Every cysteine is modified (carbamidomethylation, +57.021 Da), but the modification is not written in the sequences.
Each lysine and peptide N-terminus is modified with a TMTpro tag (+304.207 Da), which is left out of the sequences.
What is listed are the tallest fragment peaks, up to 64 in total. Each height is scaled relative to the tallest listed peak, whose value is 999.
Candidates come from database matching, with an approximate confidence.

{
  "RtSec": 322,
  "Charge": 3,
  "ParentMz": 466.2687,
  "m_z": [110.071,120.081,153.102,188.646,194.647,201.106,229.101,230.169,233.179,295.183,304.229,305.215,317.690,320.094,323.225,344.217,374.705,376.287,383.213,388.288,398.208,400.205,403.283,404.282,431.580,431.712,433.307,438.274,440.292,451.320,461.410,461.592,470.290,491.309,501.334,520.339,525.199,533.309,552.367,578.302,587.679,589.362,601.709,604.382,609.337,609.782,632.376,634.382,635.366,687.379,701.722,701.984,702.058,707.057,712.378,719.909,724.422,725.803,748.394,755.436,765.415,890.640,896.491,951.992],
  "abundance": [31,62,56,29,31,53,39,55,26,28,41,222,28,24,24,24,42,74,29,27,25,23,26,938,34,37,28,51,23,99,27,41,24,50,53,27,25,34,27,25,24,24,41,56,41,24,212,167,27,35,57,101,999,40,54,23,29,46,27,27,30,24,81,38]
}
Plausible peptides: {"VPMMNS[Dehydrated]K": 0.90}
Formula: C49[13C]14H107N11[15N]4O15S2; Monoisotopic mass: 1395.7864 Da; Matched intensity: 42%; Measured neutral mass: 1395.784 Da
Marked peaks: 404.282 b_1; 305.215 intact tag; 632.376 b_3; 634.382 y_3; 451.320 y_1; 376.287 a_1; 604.382 a_3; 501.334 b_2; 374.705 y_4-NH3^2+; 765.415 y_4; 383.213 y_4^2+; 433.307 y_1-H2O; 317.690 y_3^2+; 748.394 y_4-NH3; 520.339 y_2

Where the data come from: The material is from Homo sapiens. The sample: run type: fraction series; material: spinal cord tissue; extract: high-pH reversed-phase peptide fraction; fraction: 24. Protease used: trypsin. Instrument used: Orbitrap Astral. Fragmentation used: HCD.